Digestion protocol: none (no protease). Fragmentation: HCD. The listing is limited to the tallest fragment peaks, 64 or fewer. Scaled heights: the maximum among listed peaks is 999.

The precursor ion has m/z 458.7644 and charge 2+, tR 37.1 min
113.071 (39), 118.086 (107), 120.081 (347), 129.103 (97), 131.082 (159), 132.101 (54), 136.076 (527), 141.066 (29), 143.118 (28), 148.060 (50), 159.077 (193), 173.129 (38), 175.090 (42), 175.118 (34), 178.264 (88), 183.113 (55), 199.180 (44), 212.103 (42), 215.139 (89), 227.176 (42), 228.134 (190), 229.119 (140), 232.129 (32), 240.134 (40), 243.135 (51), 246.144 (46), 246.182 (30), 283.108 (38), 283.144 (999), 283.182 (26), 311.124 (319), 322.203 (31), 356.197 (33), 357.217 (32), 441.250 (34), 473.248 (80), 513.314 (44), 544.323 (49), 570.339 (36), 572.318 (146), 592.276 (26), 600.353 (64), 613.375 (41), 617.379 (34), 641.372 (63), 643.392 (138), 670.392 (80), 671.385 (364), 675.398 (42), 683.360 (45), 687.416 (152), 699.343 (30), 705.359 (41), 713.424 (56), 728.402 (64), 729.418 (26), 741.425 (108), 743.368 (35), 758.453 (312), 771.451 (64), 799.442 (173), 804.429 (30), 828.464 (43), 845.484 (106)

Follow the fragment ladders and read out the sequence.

The precursor sits at m/z 458.7644 with charge 2+, so the neutral mass is 915.514 Da.

Take water plus a proton (19.018) as the start and read the y series from the C-terminus:
y1 118.086: +99.068 = V
y2 246.144: +128.058 = Q
y(n) 687.416: +441.272 = a gap (residues unknown)
y(n) 758.453: +71.037 = A
y(n) 845.484: +87.031 = S
Remainder from the last y ion to MH+: 71.04 = A

Stepping through the b ions from the N-terminus, beginning from a proton (1.007):
b2 159.077: +158.070 = tentatively A + S, or G + T, order unknown
b(n) 473.248: +314.171 = tentatively K + W, order unknown
b(n) 572.318: +99.070 = V
b(n) 671.385: +99.067 = V
b(n) 799.442: +128.057 = Q
Gap from the last b ion to MH+ - H2O: 99.07 = V

b 473.248 plus y 687.416 differs from the neutral mass plus two protons by 243.14 = tentatively D + K, or R + S, order unknown

From these steps alone: ASA[243.14 Da]VVQV.

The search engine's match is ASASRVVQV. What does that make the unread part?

243.14: SR, 243.133 by calculation
The whole peptide comes to 915.514 Da, against 915.514 measured.

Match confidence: very strong, 99%
Interpreted peaks: 118.086: y1; 131.082: a2; 141.066: b2-H2O; 159.077: b2; 212.103: b3-H2O; 228.134: y2-H2O; 229.119: y2-NH3; 246.144: y2; 473.248: b5; 544.323: a6; 572.318: b6; 643.392: a7; 670.392: y6-NH3; 671.385: b7; 687.416: y6; 741.425: y7-NH3; 758.453: y7; 771.451: a8; 799.442: b8; 828.464: y8-NH3; 845.484: y8